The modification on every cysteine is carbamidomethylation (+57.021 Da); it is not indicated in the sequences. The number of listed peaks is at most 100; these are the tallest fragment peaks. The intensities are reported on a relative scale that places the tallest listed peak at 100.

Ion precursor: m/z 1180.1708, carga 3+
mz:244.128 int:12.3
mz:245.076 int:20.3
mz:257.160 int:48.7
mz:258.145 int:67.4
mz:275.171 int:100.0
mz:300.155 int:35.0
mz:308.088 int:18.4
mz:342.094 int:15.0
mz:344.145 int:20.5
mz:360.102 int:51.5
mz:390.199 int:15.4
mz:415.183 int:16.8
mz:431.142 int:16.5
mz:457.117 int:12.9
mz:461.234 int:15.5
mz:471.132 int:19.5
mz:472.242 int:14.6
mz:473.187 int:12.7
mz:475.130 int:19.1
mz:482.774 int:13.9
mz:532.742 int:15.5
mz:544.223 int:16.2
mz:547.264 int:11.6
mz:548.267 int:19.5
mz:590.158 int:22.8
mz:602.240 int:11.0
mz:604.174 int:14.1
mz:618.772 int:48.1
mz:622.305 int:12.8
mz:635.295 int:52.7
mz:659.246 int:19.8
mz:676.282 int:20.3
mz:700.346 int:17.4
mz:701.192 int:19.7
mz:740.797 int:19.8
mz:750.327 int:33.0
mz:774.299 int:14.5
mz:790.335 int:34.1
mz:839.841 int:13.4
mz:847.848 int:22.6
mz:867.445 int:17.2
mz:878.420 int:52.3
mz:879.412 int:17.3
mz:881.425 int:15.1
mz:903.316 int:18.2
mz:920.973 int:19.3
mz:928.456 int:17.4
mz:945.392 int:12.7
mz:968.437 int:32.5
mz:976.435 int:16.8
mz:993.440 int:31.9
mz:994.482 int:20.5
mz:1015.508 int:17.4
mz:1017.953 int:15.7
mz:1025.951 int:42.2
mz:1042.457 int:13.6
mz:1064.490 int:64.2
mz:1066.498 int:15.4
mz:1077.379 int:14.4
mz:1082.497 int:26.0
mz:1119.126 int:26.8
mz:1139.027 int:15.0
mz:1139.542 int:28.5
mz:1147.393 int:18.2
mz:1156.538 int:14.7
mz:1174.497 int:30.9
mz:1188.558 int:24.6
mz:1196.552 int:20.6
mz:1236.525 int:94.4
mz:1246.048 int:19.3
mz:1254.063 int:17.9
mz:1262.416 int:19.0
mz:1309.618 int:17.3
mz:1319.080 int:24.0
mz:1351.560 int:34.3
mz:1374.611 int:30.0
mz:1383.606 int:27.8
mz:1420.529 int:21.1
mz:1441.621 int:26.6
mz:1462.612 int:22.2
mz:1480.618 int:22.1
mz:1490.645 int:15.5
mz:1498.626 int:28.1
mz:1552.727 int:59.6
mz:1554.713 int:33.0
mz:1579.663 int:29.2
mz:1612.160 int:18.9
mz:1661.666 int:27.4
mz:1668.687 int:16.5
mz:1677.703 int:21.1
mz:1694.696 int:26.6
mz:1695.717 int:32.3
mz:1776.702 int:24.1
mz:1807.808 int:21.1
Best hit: ALDDEDDEEDDIIDKIDVEDGDADKDSSADQK
Estimated probability: 99%
Runners-up: none
PTMs: none
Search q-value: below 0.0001
Source protein: Heterogeneous nuclear ribonucleoprotein U (hnrnpub, Q5RHQ7)
Location: 127-158
Neutral mass: 3537.491 Da
Peaks accounted for:
275.171: y2
1236.525: y12
258.145: y2-NH3
1064.490: y10
635.295: y6
878.420: y8
360.102: DDE internal
257.160: y2-H2O
618.772: y12²⁺
1025.951: y19²⁺
300.155: b3
1351.560: y13
790.335: y15²⁺
750.327: y7
968.437: y18²⁺
993.440: y9
1174.497: precursor-NH3³⁺
1374.611: y25-NH3²⁺
1579.663: y15
1694.696: y16
1082.497: y20²⁺
847.848: y16²⁺
1462.612: y14-H2O
1480.618: y14
1807.808: y17
1677.703: y30²⁺
1196.552: y22²⁺
344.145: LDD internal
676.282: y13²⁺
245.076: DE internal
740.797: y14²⁺
659.246: b6
548.267: y5
475.130: DDED internal
1262.416: b11
1147.393: b10
903.316: b8
1254.063: y23²⁺
976.435: y9-NH3
415.183: b4
1668.687: y30-H2O²⁺
544.223: b5
461.234: y4
532.742: y10²⁺
390.199: y3
342.094: DDE-H2O internal
1139.027: y21²⁺
472.242: DKID internal
473.187: LDDE internal
244.128: DK internal

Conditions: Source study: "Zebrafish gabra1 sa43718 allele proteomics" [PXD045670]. Species: Danio rerio. Experimental condition: material: whole brain homogenate. The proteins underwent trypsin digestion. Instrument for these spectra: Q Exactive.